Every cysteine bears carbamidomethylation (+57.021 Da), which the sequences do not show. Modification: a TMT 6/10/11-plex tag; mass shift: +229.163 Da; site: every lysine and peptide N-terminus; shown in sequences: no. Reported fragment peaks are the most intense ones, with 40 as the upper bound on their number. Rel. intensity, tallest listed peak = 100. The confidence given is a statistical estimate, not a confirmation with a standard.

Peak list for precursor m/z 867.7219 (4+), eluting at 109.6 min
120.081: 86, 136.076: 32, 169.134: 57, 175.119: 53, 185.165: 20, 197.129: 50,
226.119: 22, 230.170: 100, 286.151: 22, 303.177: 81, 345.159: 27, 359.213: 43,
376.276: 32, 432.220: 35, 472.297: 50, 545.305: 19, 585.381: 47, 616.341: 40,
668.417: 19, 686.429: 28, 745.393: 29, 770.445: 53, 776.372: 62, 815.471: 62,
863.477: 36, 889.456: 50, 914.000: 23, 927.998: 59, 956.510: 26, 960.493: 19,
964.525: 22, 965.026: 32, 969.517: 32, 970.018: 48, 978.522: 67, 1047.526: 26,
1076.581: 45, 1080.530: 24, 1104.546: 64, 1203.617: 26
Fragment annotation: y1 +R (175.119), y2 +Q (303.177), y3 +E (432.220), y4 +L (545.305), y5 +A (616.341), y6 +C (776.372), y7 +L (889.456), y8 +A (960.493), y9 +S (1047.526), y10 +G (1104.546), y11 +V (1203.617), b1 +E (359.213), b2 +L (472.297), b3 +L (585.381), b4 +T (686.429), b5 +E (815.471), b9(2+) (770.445), b11(2+) +GE (863.477), b12(2+) +E (927.998), b13(2+) +T (978.522), b15(2+) +PV (1076.581), y2-NH3 (286.151), b4-H2O (668.417), b13-H2O(2+) (969.517), internal-PV-CO (169.134), internal-PV (197.129), internal-ALC (345.159), F immonium (120.081), Y immonium (136.076), tag ion (230.170), b13-H2O(2+) M+1 (970.018)
Peptide call: ELLTEFGYKGEETPVIVGSALCALEQR
Assignment confidence: high
Lower-ranked matches: nothing close
Modified residues: only the fixed ones
Chemical formula: C149[13C]8H253N35[15N]2O48S
Monoisotopic mass: 3466.8424 Da
Error: +4.7 ppm
Backbone bonds with an ion: 21 of 26
Protein match: Elongation factor Tu, mitochondrial (Tufm, Q8BFR5)
Observed mass: 3466.858 Da
Stretches of unproven order: F6-K9, G10-E11, P14-V15

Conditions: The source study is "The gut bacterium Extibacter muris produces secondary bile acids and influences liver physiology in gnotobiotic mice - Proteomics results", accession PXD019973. Sample organism: Mus musculus. Recorded for this sample: material: liver. Digestion was done with trypsin. What were the spectra measured on? Q Exactive HF.